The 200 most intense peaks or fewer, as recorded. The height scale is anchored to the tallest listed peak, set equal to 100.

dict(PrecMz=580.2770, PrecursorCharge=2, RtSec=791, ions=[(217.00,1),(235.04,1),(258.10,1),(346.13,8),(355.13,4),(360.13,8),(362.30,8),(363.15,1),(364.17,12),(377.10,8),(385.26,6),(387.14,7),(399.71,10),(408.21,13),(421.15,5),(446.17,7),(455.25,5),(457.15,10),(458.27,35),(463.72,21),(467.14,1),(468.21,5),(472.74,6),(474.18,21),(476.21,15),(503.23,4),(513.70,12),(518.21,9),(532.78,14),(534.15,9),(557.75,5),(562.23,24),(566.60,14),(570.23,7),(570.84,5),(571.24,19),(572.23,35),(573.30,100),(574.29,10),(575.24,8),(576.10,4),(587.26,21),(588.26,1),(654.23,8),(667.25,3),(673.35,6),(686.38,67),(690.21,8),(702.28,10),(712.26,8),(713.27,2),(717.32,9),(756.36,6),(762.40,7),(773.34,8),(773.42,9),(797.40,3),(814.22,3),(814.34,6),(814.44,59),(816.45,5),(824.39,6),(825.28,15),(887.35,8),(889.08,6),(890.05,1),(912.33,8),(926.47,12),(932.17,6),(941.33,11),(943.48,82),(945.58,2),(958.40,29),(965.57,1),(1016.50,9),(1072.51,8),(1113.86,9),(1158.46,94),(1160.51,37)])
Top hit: SEEQIDPSVR
Confidence in the match: 0.99
Also possible: none
Mods: none | Elemental formula: C47H78N14O20 | Precursor mass error: -10.5 ppm | Explained intensity: 44% | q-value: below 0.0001 | Precursor neutral mass: 1158.539 Da | Stretches of unproven order: P7-R10
What each peak is: 573.30 y(5), 943.48 y(8), 686.38 y(6), 814.44 y(7), 458.27 y(4), 474.18 b(4), 587.26 b(5), 463.72 y(8)-17^2, 926.47 y(8)-17, 574.29 y(5) M+1, 457.15 b(4)-17, 702.28 b(6), 346.13 b(3), 1072.51 y(9), 570.23 b(5)-17, 797.40 y(7)-17, 588.26 b(5) M+1

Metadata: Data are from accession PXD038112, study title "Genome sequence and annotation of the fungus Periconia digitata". This one is from Periconia digitata. Recorded for this sample: strain: Y3 (CNCM I-4278); material: mycelium. The proteins underwent trypsin digestion. Instrument of acquisition: timsTOF Pro.